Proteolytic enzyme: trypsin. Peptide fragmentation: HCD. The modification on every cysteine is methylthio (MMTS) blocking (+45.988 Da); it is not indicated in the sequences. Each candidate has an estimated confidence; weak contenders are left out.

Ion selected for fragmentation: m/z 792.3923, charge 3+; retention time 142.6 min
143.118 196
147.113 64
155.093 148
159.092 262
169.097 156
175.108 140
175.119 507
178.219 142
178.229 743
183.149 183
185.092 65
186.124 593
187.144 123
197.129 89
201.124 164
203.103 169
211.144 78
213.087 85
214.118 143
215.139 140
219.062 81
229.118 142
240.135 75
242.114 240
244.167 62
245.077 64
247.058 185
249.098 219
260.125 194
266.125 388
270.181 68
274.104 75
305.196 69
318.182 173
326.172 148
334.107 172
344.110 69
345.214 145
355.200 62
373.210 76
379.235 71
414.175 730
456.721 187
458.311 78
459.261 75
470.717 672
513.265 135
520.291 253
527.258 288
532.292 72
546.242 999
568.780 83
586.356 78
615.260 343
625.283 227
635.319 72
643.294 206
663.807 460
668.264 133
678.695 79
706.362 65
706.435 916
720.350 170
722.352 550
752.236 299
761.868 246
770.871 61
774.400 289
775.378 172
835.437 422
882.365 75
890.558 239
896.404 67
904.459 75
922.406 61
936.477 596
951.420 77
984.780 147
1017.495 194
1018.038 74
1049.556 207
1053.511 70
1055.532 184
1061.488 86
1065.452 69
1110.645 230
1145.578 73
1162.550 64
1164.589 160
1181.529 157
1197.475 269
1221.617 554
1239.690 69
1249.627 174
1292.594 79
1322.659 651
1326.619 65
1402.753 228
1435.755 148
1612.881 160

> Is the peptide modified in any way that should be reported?
No.

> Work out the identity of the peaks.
{"b7 2+": 414.18, "b8 2+": 470.72, "y12": 1322.66, "y8": 936.48, "y11": 1221.62, "y6": 722.35, "y1": 175.12, "b12 2+": 663.81, "y7": 835.44, "b2": 266.13, "b5": 615.26, "b9 2+": 527.26, "y4": 520.29, "b14-H2O 2+": 761.87, "b2-NH3": 249.10, "y9": 1049.56, "y19 2+": 1055.53, "b13 2+": 720.35, "y10": 1164.59, "y13": 1435.76, "internal PDL": 326.17, "b10-H2O 2+": 568.78, "internal TGD": 274.10, "y5": 635.32, "b9": 1053.51, "b12": 1326.62, "b14 2+": 770.87, "b8-H2O": 922.41}

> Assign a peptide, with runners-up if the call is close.
HQPDHPDLLTGDLTLSDIMTR
Estimated probability: 99%
Competing matches: n/a